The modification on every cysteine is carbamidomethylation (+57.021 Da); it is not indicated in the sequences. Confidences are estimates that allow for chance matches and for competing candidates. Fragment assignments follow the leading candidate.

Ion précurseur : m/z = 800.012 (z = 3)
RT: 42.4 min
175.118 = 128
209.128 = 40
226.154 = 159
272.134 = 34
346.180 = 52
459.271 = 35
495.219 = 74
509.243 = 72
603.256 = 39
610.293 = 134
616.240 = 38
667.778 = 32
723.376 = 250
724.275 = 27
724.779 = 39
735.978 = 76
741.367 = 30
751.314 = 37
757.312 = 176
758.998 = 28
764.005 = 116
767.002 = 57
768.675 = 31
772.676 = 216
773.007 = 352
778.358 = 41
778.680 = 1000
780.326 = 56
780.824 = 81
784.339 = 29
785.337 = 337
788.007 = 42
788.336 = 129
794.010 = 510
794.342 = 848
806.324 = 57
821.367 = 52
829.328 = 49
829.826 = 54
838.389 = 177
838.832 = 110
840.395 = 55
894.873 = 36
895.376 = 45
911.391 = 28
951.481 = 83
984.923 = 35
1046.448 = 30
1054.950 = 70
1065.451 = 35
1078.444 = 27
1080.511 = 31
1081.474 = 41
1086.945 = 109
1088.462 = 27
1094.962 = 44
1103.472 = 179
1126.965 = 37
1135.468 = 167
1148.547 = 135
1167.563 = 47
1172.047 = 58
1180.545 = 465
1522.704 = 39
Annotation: 175.118: y1, 209.128: b2-NH3, 226.154: b2, 272.134: y2-NH3, 346.180: y3, 509.243: y4, 610.293: y5, 616.240: b10++, 667.778: y11++, 723.376: y6, 724.275: b12++, 724.779: b12++ M+1, 757.312: y19+++, 778.680: parent-CH4SO+++, 780.824: b13++, 794.010: parent-H2O+++, 794.342: parent-NH3+++, 821.367: b7-NH3, 829.328: b14-H2O++, 829.826: b14-NH3++, 838.389: b7, 894.873: b15++, 895.376: b15++ M+1, 911.391: y15++, 951.481: y8, 984.923: y16++, 1046.448: b18-H2O++, 1054.950: y18-CH4SO++, 1078.444: y18-NH3++, 1080.511: y9, 1086.945: y18++, 1103.472: b19-H2O++, 1126.965: y19-NH3++, 1135.468: y19++, 1167.563: y10
Top hit: KPGM(+15.99)FFNPEESELDLTYGNR plus a calcium ion in place of two protons (+37.947 Da), site not determined
Posterior probability: 0.75
Competing matches: KP(+15.99)GMFFNPEESELDLTYGNR + a calcium ion in place of two protons (+37.947 Da) (site open) (0.10)
The fragments leave the site open.
Source protein: Glucose-6-phosphate 1-dehydrogenase (G6PD, P11413)
Position in protein: 408-427
Precursor neutral mass: 2397.014 Da

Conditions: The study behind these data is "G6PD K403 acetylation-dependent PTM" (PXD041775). Material from Homo sapiens was analysed. Sample conditions: strain: HEK293T; material: immunoprecipitated Flag-tagged G6PD (gel band); extract: anti-Flag immunoprecipitation, in-gel tryptic digest. Digest: trypsin. The spectra come from Q Exactive, and fragmentation was by HCD.